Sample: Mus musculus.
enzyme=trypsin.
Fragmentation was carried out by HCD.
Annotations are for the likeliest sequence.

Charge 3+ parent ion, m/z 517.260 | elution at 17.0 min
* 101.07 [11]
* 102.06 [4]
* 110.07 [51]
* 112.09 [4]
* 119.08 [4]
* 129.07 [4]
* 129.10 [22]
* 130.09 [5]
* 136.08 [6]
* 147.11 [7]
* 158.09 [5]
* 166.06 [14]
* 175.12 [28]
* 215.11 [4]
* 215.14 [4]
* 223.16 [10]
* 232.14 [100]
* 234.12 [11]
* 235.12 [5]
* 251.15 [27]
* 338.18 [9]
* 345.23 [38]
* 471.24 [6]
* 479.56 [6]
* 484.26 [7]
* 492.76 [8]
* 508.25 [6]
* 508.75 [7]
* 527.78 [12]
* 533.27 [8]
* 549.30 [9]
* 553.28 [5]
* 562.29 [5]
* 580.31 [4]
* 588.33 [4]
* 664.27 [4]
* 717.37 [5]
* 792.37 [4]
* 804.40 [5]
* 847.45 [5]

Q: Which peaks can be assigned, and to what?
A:
  102.06 Imm-E
  110.07 Imm-H
  112.09 Imm-R-NH3
  158.09 y1-NH3
  175.12 y1
  215.11 y2-NH3
  223.16 a2
  232.14 y2
  251.15 b2
  338.18 b3
  345.23 y3
  479.56 y12^3
  484.26 b8^2
  527.78 b9^2
  588.33 b5

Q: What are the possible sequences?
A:
1) LHSLHLEHSC[Trioxidation]LGR (0.85)